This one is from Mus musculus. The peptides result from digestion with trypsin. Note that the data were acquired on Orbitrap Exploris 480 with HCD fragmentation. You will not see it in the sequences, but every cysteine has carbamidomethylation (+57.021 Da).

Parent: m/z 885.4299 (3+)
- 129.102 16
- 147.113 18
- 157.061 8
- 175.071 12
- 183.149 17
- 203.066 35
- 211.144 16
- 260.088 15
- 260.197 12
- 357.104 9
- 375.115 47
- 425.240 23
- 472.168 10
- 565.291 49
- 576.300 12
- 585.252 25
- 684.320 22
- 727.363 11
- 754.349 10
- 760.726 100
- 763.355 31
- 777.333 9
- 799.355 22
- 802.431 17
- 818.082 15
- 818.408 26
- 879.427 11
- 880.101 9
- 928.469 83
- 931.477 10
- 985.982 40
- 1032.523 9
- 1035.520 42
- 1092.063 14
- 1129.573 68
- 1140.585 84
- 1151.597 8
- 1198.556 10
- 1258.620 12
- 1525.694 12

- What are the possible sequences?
  SDGDPIVDPEKDKEPTEGQEEVLK (confident, 99%)

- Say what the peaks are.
  147.113: y1, 260.197: y2, 802.431: y7, 931.477: y8, 1032.523: y9, 1129.573: y10, 565.291: y10++, 1258.620: y11, 928.469: y16++, 985.982: y17++, 1035.520: y18++, 1092.063: y19++, 1140.585: y20++, 203.066: b2, 260.088: b3, 375.115: b4, 472.168: b5, 585.252: b6, 684.320: b7, 799.355: b8, 1525.694: b14, 763.355: b14++, 129.102: y1-H2O, 357.104: b4-H2O, 754.349: b14-H2O++, 175.071: a2, 879.427: precursor-H2O+++, 183.149: int(PI-CO), 211.144: int(PI), 425.240: int(DPIV), 727.363: int(PEKDKE)

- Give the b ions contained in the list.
  b2, b3, b4, b5, b6, b7, b8 and b14.

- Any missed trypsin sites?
  Cleavage did not occur after K11 and K13; the total is 2.